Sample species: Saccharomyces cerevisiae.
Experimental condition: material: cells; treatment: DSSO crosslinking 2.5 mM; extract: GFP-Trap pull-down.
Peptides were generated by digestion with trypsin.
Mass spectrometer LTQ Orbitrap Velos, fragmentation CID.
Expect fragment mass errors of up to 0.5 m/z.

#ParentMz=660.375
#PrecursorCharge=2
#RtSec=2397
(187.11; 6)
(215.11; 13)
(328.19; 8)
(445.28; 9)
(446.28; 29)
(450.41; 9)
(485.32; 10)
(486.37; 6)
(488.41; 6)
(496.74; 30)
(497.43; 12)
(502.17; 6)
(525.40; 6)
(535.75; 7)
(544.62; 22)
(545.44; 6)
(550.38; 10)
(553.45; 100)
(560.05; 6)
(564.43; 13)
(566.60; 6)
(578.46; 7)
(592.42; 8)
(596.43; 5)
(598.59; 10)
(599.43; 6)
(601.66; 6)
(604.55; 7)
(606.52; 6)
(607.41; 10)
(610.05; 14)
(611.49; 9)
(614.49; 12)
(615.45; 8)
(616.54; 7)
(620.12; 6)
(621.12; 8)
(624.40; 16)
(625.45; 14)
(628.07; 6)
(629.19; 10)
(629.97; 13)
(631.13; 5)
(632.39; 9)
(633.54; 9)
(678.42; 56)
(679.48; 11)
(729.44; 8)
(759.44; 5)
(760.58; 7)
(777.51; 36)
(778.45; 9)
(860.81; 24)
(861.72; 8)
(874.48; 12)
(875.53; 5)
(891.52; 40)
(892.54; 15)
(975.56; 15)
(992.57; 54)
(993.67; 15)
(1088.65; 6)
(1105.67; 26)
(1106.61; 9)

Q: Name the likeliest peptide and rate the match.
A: TLLTNVNNFRK [99%]

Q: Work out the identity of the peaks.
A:
mz,ion
553.45,y(9)++
678.42,y(5)+
992.57,y(8)+
891.52,y(7)+
777.51,y(6)+
496.74,y(8)++
446.28,y(7)++
1105.67,y(9)+
624.40,b(6)-H2O+
892.54,y(7)+ isotope
975.56,y(8)-NH3+
993.67,y(8)+ isotope
610.05,y(10)++
215.11,b(2)+
564.43,y(4)+
874.48,y(7)-NH3+
679.48,y(5)+ isotope
450.41,y(3)+
778.45,y(6)+ isotope
1106.61,y(9)+ isotope
328.19,b(3)+
760.58,y(6)-NH3+
1088.65,y(9)-NH3+
525.40,b(5)-H2O+
187.11,a(2)+
759.44,y(6)-H2O+
875.53,y(7)-NH3+ isotope

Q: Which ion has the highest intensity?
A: m/z: 553.45 | Ion: y(9)++ | Description: the last 9 residues (LTNVNNFRK), charge 2+

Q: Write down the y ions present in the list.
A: y3, y4, y5, y6, y7, y8, y9 and y10.

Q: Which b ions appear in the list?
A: b2 and b3.

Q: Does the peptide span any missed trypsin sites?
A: 1, C-terminal to R10.